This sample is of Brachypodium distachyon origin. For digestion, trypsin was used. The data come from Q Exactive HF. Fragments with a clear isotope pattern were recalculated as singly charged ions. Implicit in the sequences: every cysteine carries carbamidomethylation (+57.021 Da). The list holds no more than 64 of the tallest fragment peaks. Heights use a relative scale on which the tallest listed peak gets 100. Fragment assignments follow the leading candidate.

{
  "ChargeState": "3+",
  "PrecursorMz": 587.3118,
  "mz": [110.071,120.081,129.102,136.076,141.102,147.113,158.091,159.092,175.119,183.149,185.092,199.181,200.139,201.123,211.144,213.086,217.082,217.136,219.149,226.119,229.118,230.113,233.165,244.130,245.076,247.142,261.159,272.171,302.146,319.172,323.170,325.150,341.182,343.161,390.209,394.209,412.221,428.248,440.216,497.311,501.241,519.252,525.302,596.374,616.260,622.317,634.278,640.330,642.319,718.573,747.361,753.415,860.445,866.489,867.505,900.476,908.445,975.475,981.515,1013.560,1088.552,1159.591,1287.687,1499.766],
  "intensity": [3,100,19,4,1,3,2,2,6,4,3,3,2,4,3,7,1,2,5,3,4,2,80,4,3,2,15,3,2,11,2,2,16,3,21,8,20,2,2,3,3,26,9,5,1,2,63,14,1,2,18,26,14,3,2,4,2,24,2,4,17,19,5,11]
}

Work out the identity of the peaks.
175.119 -> y1, 319.172 -> y3, 390.209 -> y4, 519.252 -> y5, 634.278 -> y6, 747.361 -> y7, 860.445 -> y8, 975.475 -> y9, 1088.552 -> y10, 1159.591 -> y11, 1287.687 -> y12, 1499.766 -> y14, 261.159 -> b2, 900.476 -> b8, 1013.560 -> b9, 158.091 -> y1-NH3, 302.146 -> y3-NH3, 501.241 -> y5-H2O, 233.165 -> a2, 183.149 -> internal LP-CO, 185.092 -> internal PD-CO, 200.139 -> internal KA, 201.123 -> internal ID-CO, 211.144 -> internal LP, 213.086 -> internal PD, 217.082 -> internal DE-CO, 229.118 -> internal ID, 244.130 -> internal DK, 245.076 -> internal DE, 341.182 -> internal PDK, 412.221 -> internal PDKA, 428.248 -> internal DKAI, 525.302 -> internal PDKAI, 640.330 -> internal PDKAID, 120.081 -> immonium F

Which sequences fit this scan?
FLPDKAIDLIDEAGSR [99%]